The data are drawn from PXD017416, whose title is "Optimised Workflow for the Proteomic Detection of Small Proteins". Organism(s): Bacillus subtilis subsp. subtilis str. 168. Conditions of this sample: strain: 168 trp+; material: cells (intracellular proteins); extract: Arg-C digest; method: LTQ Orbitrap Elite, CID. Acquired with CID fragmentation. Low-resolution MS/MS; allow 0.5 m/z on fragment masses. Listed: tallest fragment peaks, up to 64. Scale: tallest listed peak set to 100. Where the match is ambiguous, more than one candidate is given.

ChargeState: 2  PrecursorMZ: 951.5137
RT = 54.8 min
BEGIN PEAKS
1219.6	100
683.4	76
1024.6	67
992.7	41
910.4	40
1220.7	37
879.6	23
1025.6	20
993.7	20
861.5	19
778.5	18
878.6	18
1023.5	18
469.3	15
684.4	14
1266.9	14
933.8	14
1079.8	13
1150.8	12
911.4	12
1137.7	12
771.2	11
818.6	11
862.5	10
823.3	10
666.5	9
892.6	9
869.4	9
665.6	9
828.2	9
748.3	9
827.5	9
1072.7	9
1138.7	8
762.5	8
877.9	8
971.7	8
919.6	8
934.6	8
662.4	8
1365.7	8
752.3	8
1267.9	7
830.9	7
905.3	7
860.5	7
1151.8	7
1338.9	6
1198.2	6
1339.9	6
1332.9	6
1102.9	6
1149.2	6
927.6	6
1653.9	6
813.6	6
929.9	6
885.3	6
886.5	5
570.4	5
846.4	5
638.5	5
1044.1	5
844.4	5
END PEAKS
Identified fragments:
1219.6: y12
683.4: b6
992.7: b9
910.4: y9
1220.7: y12 iso1
879.6: b8
993.7: b9 iso1
861.5: b8-H2O
1023.5: y10
684.4: b6 iso1
1079.8: b10
1150.8: b11
911.4: y9 iso1
823.3: y8
666.5: b6-NH3
665.6: b6-H2O
827.5: b16²⁺
762.5: b7-H2O
752.3: y7
1151.8: b11 iso1
1338.9: b13
1339.9: b13 iso1
1653.9: b16
570.4: b5
844.4: y16²⁺
Best candidate: TLKLNIPVISAGMDTVTE
Probability: 0.99
Modified residues: none
Precursor mass error: -2.7 ppm
Intensity explained: 56%
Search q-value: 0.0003
Source protein: Inosine-5'-monophosphate dehydrogenase (guaB, P21879)
Protein positions: 39-56
Precursor neutral mass: 1901.013 Da
Order taken from the database: T1-L2, K3-N5, P7-V8, G12-M13, D14-V16, T17-E18